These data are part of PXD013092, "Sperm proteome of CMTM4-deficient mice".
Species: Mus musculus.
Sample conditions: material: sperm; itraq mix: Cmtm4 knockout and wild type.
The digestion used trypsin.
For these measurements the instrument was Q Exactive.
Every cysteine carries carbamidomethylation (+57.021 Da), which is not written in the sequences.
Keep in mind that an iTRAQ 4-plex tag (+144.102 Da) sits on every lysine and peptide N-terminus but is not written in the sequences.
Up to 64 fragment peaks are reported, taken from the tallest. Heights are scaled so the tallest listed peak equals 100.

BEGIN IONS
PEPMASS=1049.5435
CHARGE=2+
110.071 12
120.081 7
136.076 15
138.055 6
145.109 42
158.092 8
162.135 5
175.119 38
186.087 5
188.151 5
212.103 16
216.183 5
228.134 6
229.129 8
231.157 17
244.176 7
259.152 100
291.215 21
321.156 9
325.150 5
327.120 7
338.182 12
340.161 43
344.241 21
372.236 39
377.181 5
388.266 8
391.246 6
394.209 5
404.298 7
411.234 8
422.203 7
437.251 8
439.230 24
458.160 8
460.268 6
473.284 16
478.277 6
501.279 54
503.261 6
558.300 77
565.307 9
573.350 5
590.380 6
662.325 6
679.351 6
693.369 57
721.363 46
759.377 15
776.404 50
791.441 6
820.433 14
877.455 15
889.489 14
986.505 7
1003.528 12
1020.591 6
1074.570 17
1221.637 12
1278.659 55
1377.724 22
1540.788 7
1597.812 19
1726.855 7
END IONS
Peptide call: NLEGYVGFANLPNQVYR
Match confidence: 0.99
Formula: C93[13C]3H144N25[15N]O27
Calculated monoisotopic mass: 2097.0765 Da
Precursor mass error: -1.9 ppm
Intensity explained: 85%
Species: Mus musculus
Peaks accounted for:
120.08: immonium F
136.08: immonium Y
145.11: tag ion
158.09: y1-NH3
175.12: y1
186.09: int. AN
212.10: int. PN
228.13: int. NL
231.16: a1
259.15: b1
321.16: y2-NH3
338.18: y2
340.16: int. PNQ
344.24: a2
372.24: b2
377.18: int. GYVG
437.25: y3
439.23: int. NLPN
473.28: a3
501.28: b3
558.30: b4
565.31: y4
662.33: y5-NH3
679.35: y5
693.37: a5
721.36: b5
759.38: y6-NH3
776.40: y6
820.43: b6
877.46: b7
889.49: y7
986.51: y8-NH3
1003.53: y8
1074.57: y9
1221.64: y10
1278.66: y11
1377.72: y12
1540.79: y13
1597.81: y14
1726.86: y15